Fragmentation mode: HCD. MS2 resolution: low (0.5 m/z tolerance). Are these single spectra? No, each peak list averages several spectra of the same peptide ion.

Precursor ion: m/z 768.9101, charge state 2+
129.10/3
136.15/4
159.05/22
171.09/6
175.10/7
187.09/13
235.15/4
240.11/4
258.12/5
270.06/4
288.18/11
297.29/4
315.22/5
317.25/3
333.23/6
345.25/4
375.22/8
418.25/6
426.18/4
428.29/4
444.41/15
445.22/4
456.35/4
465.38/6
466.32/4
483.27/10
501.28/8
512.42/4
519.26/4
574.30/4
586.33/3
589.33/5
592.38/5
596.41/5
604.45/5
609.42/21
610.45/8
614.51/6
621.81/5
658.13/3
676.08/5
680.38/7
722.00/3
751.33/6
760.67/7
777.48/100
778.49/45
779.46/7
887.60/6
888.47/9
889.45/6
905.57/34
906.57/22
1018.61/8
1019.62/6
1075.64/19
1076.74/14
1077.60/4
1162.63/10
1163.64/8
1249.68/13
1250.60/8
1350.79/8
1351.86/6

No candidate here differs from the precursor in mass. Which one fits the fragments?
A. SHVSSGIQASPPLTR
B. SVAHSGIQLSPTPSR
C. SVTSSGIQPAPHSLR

C
Tally of matched b and y ions: 2 for A, 7 for B and 17 for C.

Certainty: confident
Matched peaks: [(175.10, "y1"), (512.42, "y4"), (609.42, "y5"), (680.38, "y6"), (777.48, "y7"), (905.57, "y8"), (1018.61, "y9"), (1075.64, "y10"), (1350.79, "y13"), (676.08, "y13++"), (187.09, "b2"), (519.26, "b6"), (592.38, "y5-NH3"), (887.60, "y8-H2O"), (888.47, "y8-NH3"), (501.28, "b6-H2O"), (159.05, "a2"), (604.45, "a7"), (288.18, "b3 or y2"), (375.22, "b4 or y3"), (444.41, "y8-H2O++ or b5-H2O"), (1162.63, "y11 or b12"), (1249.68, "y12 or b13"), (610.45, "y5 13C"), (778.49, "y7 13C"), (889.45, "y8-NH3 13C"), (906.57, "y8 13C"), (1019.62, "y9 13C"), (1076.74, "y10 13C"), (1351.86, "y13 13C")]